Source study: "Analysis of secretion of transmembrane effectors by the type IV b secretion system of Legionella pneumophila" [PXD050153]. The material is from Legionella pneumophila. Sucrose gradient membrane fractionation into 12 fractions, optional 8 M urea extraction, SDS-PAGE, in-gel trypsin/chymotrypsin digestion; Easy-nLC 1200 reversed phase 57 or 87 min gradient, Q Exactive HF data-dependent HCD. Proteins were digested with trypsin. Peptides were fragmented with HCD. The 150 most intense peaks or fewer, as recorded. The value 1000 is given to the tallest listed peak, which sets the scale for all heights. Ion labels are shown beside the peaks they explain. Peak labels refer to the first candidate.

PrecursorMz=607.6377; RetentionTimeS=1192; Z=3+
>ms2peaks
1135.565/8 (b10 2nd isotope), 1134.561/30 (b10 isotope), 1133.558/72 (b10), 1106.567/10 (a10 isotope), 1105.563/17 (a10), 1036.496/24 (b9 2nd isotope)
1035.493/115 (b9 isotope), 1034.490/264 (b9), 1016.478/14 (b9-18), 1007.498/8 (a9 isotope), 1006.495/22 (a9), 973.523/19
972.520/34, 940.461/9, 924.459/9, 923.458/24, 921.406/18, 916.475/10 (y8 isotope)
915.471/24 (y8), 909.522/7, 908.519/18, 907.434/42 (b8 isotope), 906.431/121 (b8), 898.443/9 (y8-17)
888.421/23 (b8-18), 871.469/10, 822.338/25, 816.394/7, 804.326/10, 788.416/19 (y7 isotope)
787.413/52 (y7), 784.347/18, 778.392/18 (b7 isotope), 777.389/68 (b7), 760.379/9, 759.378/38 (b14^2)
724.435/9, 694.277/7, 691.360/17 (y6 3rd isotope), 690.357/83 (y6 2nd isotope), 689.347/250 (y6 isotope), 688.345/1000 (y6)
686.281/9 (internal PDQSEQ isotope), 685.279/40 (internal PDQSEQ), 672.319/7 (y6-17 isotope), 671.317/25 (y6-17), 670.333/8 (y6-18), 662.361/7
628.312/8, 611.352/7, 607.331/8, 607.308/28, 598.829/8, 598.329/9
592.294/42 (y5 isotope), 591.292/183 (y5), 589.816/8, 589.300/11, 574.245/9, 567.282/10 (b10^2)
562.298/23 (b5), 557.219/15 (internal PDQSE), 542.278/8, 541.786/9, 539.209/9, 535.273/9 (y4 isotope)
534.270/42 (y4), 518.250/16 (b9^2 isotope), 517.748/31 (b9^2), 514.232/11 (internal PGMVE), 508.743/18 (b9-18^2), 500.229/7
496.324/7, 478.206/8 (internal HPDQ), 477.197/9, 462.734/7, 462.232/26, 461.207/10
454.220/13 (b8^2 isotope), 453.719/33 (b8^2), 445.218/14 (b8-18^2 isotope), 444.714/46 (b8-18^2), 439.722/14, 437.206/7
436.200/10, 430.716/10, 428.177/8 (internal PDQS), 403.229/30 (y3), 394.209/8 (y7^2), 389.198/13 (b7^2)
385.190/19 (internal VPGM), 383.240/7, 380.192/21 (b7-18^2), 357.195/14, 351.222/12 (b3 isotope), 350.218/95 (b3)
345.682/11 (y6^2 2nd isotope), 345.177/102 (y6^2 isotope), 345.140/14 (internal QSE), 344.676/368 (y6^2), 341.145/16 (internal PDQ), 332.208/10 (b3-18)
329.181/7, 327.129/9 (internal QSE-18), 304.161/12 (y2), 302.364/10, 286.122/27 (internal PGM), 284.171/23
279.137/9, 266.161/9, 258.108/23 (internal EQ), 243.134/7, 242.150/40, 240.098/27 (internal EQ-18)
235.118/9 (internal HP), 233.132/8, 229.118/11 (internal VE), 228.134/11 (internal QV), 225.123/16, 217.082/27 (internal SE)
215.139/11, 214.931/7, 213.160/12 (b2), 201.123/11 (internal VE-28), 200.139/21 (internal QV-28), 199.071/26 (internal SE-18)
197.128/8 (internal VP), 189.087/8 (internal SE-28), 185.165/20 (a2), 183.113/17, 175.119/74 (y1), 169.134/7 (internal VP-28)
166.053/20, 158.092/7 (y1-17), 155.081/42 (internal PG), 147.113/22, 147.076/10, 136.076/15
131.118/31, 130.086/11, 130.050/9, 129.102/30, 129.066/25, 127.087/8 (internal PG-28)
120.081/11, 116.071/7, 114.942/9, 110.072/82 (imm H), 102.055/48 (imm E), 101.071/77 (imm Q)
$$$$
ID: LVHPDQSEQVPGMVER
ID confidence: 0.99
Modifications: none; Theoretical neutral mass: 1819.8887 Da; Species: Legionella pneumophila; Termini: one end was not made by the enzyme; Order not shown by the fragments: L1-V2, P4-D5, Q6-S7